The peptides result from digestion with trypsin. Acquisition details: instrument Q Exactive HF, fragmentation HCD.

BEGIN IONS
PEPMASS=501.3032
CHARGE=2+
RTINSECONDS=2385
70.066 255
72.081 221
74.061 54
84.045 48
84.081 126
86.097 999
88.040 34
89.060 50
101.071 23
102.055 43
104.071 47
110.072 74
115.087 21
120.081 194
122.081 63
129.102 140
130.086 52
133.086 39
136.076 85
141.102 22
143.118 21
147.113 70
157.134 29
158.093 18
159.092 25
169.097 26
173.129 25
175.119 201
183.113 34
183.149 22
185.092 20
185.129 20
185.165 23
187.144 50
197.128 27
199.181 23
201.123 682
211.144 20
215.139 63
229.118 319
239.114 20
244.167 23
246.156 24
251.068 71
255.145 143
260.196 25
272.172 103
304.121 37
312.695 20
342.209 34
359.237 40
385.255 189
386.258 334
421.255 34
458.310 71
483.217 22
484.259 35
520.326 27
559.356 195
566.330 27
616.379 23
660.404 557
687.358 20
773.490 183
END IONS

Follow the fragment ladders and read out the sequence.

The precursor ion at m/z 501.3032 carries charge 2+, so its neutral mass is 1000.592 Da.

y ladder from the C-terminus, baseline water + proton = 19.018:
y1 175.119: +156.101 = R
y2 246.156: +71.037 = A
y3 359.237: +113.081 = L/I
y4 458.310: +99.073 = V
y5 559.356: +101.046 = T
y6 660.404: +101.048 = T
y7 773.490: +113.086 = L/I
From the last y ion to the intact peptide (MH+): 228.11 = maybe D + L/I, or E + V, or M + P; order not shown

Result: [gap 228.11]LTTVLAR, incomplete where a mass is shown. Read L as L or I.

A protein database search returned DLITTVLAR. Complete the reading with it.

The gap of 228.11 is DL, calculated 228.111.
Its calculated mass is 1000.592 Da, and the precursor gives 1000.592.

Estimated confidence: confident, 99%
Assigned peaks:
* 175.119 = y1
* 246.156 = y2
* 359.237 = y3
* 458.310 = y4
* 559.356 = y5
* 660.404 = y6
* 773.490 = y7
* 229.118 = b2
* 158.093 = y1-NH3
* 88.040 = a1
* 201.123 = a2
* 157.134 = LA-CO internal
* 185.129 = LA internal
* 187.144 = IT-CO internal
* 197.128 = IT-H2O internal
* 215.139 = IT internal
* 72.081 = imm V
* 74.061 = imm T
* 86.097 = imm L/I